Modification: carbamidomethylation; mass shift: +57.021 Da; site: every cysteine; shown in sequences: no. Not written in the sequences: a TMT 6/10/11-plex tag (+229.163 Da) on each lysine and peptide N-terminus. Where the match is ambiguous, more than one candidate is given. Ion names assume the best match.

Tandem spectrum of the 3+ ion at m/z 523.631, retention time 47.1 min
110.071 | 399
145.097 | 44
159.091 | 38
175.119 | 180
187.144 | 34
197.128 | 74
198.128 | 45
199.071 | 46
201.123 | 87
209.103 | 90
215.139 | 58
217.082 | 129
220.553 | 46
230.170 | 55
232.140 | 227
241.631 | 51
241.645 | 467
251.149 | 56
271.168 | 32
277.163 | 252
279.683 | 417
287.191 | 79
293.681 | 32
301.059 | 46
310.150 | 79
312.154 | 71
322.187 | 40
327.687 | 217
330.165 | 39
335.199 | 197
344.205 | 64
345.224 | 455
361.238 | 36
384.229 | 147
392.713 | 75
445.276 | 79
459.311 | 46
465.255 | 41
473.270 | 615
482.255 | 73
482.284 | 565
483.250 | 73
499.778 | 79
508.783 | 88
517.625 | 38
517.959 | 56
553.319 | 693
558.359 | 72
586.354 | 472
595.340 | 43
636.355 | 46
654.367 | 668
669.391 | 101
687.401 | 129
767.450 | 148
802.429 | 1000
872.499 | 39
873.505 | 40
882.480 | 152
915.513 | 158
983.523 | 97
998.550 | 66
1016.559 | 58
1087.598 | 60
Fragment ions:
| m/z | ion |
|---|---|
| 110.071 | imm H |
| 159.091 | imm W |
| 175.119 | y1 |
| 187.144 | IT-CO internal |
| 197.128 | IT-H2O internal |
| 199.071 | TD-H2O internal |
| 209.103 | AH internal |
| 215.139 | IT internal |
| 217.082 | TD internal |
| 230.170 | tag ion |
| 232.140 | y2 |
| 241.645 | y4++ |
| 251.149 | HL internal |
| 277.163 | y5++ |
| 287.191 | b1 |
| 310.150 | TAH internal |
| 312.154 | ITD-H2O internal |
| 322.187 | AHL internal |
| 327.687 | y6++ |
| 330.165 | ITD internal |
| 345.224 | y3 |
| 384.229 | y7++ |
| 445.276 | a2 |
| 465.255 | y4-NH3 |
| 473.270 | b2 |
| 482.284 | y4 |
| 517.625 | precursor-H2O+++ |
| 517.959 | precursor-H2O+++ iso1 |
| 553.319 | y5 |
| 558.359 | a3 |
| 586.354 | b3 |
| 636.355 | y6-H2O |
| 654.367 | y6 |
| 669.391 | b4-H2O |
| 687.401 | b4 |
| 767.450 | y7 |
| 802.429 | b5 |
| 882.480 | y8 |
| 915.513 | b6 |
| 983.523 | y9 |
| 998.550 | b7-H2O |
| 1016.559 | b7 |
| 1087.598 | b8 |
Candidate: GWITDLTAHLGR (99%)
PTMs: only the fixed ones
Theoretical neutral mass: 1567.8674 Da
Matched intensity: 84%
Backbone bonds with an ion: 11 of 11
Neutral mass: 1567.871 Da

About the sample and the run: The sample was sourced from Oceanidesulfovibrio marinus. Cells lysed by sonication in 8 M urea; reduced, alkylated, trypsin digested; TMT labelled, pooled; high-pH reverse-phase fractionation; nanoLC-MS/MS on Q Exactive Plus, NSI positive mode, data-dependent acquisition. Conditions of this sample: run type: fraction series; strain: CS1; material: cells. Enzyme: trypsin. The fragmentation method was HCD, and the measurements were made on Q Exactive Plus.